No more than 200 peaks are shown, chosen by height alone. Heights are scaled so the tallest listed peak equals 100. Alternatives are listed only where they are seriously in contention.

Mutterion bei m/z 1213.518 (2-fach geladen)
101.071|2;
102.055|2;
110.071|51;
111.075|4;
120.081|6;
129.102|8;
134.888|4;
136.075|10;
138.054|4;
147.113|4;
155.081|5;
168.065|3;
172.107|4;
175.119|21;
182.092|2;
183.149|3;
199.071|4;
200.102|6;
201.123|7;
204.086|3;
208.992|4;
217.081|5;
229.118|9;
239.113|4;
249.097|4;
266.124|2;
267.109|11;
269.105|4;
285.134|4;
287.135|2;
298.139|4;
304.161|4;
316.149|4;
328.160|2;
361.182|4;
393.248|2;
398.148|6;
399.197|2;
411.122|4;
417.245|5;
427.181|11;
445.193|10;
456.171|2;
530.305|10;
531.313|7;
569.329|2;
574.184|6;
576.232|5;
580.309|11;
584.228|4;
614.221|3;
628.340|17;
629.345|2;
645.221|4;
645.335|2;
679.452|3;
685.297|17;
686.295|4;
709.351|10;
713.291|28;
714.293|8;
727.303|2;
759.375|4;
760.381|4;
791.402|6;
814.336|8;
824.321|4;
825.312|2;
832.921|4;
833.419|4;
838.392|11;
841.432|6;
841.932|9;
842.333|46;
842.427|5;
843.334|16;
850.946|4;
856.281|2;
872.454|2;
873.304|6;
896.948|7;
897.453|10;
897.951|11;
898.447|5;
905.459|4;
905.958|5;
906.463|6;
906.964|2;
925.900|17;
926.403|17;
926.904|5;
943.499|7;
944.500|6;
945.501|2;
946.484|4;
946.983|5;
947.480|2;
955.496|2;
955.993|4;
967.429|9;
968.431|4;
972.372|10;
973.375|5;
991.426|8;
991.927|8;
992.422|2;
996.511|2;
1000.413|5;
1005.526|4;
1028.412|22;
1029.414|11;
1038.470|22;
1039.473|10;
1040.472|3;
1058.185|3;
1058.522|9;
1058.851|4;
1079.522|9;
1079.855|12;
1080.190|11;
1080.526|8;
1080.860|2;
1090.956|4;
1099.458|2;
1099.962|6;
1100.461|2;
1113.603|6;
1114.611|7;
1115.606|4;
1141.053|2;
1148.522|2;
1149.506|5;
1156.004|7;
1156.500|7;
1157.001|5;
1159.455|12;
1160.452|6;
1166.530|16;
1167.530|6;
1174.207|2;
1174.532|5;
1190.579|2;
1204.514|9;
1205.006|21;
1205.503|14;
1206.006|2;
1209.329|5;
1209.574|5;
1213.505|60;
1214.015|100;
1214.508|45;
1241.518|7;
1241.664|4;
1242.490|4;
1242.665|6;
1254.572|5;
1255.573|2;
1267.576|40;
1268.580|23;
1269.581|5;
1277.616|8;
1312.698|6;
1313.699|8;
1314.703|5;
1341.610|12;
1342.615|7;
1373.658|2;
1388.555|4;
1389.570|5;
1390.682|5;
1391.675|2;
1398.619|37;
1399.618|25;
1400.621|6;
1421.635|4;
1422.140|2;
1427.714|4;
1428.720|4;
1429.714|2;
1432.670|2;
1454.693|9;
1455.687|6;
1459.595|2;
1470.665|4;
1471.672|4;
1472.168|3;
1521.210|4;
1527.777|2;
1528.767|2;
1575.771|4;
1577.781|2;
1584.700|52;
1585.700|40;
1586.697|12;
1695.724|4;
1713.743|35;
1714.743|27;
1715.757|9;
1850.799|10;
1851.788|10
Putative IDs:
* DLSEMHEWMTQAEEEYLER - high, 99%
Modifications: none | Matched intensity: 57% | Bonds covered: 18 of 18 | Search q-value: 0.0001 | Protein: Dystrophin (DMD, P11532) | Location: 1165-1183 | Observed mass: 2425.021 Da
Labelled peaks: 175.12 (y1), 304.16 (y2), 417.25 (y3), 580.31 (y4), 709.35 (y5), 838.39 (y6), 967.43 (y7), 1038.47 (y8), 1166.53 (y9), 1267.58 (y10), 1398.62 (y11), 1584.70 (y12), 1713.74 (y13), 1850.80 (y14), 925.90 (y14++), 991.43 (y15++), 1099.46 (y17++), 1156.00 (y18++), 229.12 (b2), 316.15 (b3), 445.19 (b4), 576.23 (b5), 713.29 (b6), 842.33 (b7), 1028.41 (b8), 1159.46 (b9), 1388.56 (b11), 1459.60 (b12), 287.14 (y2-NH3), 1148.52 (y9-H2O), 1149.51 (y9-NH3), 1695.72 (y13-H2O), 1090.96 (y17-NH3++), 298.14 (b3-H2O), 427.18 (b4-H2O), 824.32 (b7-H2O), 1242.49 (b10-H2O), 201.12 (a2), 685.30 (a6), 814.34 (a7), 1000.41 (a8), 1204.51 (precursor-H2O++), 1205.01 (precursor-NH3++), 172.11 (internal QA-CO), 199.07 (internal SE-H2O), 200.10 (internal QA), 217.08 (internal SE), 239.11 (internal HE-CO), 249.10 (internal HE-H2O), 267.11 (internal HE), 269.11 (internal MH), 398.15 (internal EMH), 584.23 (internal MHEW), 101.07 (Q immonium), 102.06 (E immonium), 110.07 (H immonium), 136.08 (Y immonium), 111.08 (H immonium isotope), 686.30 (a6 isotope), 714.29 (b6 isotope), 843.33 (b7 isotope), 926.40 (y14++ isotope), 926.90 (y14++ 2nd isotope), 968.43 (y7 isotope), 991.93 (y15++ isotope), 992.42 (y15++ 2nd isotope), 1029.41 (b8 isotope), 1039.47 (y8 isotope), 1040.47 (y8 2nd isotope), 1156.50 (y18++ isotope), 1157.00 (y18++ 2nd isotope), 1160.45 (b9 isotope), 1167.53 (y9 isotope), 1205.50 (precursor-NH3++ isotope), 1206.01 (precursor-NH3++ 2nd isotope), 1268.58 (y10 isotope), 1269.58 (y10 2nd isotope), 1389.57 (b11 isotope), 1399.62 (y11 isotope), 1400.62 (y11 2nd isotope), 1585.70 (y12 isotope), 1586.70 (y12 2nd isotope), 1714.74 (y13 isotope), 1715.76 (y13 2nd isotope), 1851.79 (y14 isotope)

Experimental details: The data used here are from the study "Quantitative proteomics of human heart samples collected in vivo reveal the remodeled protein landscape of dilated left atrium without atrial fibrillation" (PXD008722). Organism of origin: Homo sapiens. The sample: material: right atrium biopsy; clinical group: mitral valve regurgitation; fraction: 3. Enzyme: trypsin. Recorded with HCD fragmentation (instrument: Q Exactive).